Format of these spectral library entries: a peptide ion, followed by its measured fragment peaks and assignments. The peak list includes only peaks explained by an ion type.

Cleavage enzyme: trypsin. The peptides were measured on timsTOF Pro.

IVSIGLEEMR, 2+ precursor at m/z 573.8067
213.158=4.5 (b2+)
258.140=3.5 (internal-SIG)
282.175=4.3 (b3-H2O+)
289.127=1.7 (y2-NH3+)
306.157=5.4 (y2+)
435.199=4.5 (y3+)
547.211=4.7 (y4-NH3+)
564.237=9.7 (y4+)
660.298=1.4 (y5-NH3+)
677.321=14.3 (y5+)
717.313=4.9 (y6-NH3+)
734.341=78.7 (y6+)
847.426=19.0 (y7+)
916.451=2.6 (y8-H2O+)
917.434=2.1 (y8-NH3+)
934.455=100.0 (y8+)
1016.508=1.9 (y9-NH3+)
1033.521=9.4 (y9+)
ID confidence: secure, 99%

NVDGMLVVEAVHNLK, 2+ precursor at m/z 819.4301
386.167=18.6 (b4+)
422.212=10.4 (internal-AVHN)
489.209=11.2 (a5+)
511.295=14.9 (y4+)
517.201=55.3 (b5+)
610.367=30.7 (y5+)
613.254=22.1 (b6-NH3+)
630.277=24.8 (b6+)
681.396=29.1 (y6+)
701.358=12.5 (a7+)
712.337=32.3 (b7-NH3+)
729.351=26.4 (b7+)
762.399=16.1 (y14++)
810.422=18.2 (parent-H2O++)
810.445=46.8 (y7+)
909.514=100.0 (y8+)
1008.578=57.0 (y9+)
1009.583=62.2 (y9+ M+1)
1121.657=35.3 (y10+)
1252.723=9.7 (y11+)
ID confidence: secure, 99%

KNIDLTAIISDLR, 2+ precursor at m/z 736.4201
243.139=6.4 (b2+)
288.199=76.3 (y2+)
343.156=7.7 (internal-NID)
356.229=41.5 (b3+)
386.201=5.7 (y3-NH3+)
453.240=14.2 (b4-H2O+)
454.225=5.8 (b4-NH3+)
471.249=52.6 (b4+)
473.233=10.0 (y4-NH3+)
490.257=35.7 (y4+)
556.337=15.6 (a5+)
567.313=19.8 (b5-NH3+)
584.336=52.4 (b5+)
603.339=40.3 (y5+)
640.360=5.0 (b12-H2O++)
663.369=5.5 (y12-H2O++)
667.368=11.7 (b6-H2O+)
685.381=34.7 (b6+)
716.422=51.8 (y6+)
727.411=13.2 (parent-H2O++)
727.911=48.1 (parent-NH3++)
728.411=59.7 (parent-NH3++ M+1)
756.416=20.6 (b7+)
787.459=83.1 (y7+)
852.484=6.1 (b8-NH3+)
869.501=28.8 (b8+)
888.507=100.0 (y8+)
982.574=7.4 (b9+)
1001.586=65.9 (y9+)
1116.617=56.0 (y10+)
1184.644=20.2 (b11+)
1229.697=31.2 (y11+)
1343.745=12.3 (y12+)
1344.755=15.1 (y12+ M+1)
ID confidence: secure, 99%